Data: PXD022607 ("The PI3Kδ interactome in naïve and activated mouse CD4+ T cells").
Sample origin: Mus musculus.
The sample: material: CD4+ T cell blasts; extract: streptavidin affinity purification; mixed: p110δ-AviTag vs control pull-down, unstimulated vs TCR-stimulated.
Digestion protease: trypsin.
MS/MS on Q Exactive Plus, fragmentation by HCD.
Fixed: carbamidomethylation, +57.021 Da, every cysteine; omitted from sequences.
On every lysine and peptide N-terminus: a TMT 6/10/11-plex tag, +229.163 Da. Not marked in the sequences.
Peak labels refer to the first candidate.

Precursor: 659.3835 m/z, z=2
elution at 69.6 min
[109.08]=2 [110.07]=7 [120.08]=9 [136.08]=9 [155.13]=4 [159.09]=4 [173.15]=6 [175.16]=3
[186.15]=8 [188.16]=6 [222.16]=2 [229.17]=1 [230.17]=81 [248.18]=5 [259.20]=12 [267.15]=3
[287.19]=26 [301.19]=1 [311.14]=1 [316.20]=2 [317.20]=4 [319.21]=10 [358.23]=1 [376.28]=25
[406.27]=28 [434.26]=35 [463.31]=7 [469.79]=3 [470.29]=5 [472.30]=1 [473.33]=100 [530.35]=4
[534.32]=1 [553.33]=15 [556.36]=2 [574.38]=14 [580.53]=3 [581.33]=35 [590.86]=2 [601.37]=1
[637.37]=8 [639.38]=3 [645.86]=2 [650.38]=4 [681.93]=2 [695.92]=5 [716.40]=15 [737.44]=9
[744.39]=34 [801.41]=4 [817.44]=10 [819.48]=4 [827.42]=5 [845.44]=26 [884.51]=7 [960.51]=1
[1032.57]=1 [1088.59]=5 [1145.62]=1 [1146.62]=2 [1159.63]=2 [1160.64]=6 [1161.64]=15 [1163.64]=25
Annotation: 376.28 y1+ +K, 473.33 y2+ +P, 574.38 y3+ +T, 737.44 y4+ +Y, 884.51 y5+ +F, 287.19 b1+ +G, 434.26 b2+ +F, 581.33 b3+ +F, 744.39 b4+ +Y, 845.44 b5+ +T, 556.36 y3-H2O+, 827.42 b5-H2O+, 259.20 a1+, 406.27 a2+, 553.33 a3+, 716.40 a4+, 817.44 a5+, 650.38 prec-H2O++, 311.14 internal-FY, 120.08 imm F, 136.08 imm Y, 230.17 cleaved tag
Proposed sequence: GFFYTPK, 99%
PTMs: only the fixed ones | Formula: C60[13C]8H98N10[15N]2O14 | Share of listed intensity explained: 73% | Cleavages seen: 6 of 6 | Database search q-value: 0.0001 | Protein's organism: Mus musculus | Precursor neutral mass: 1316.752 Da | Stretches of unproven order: none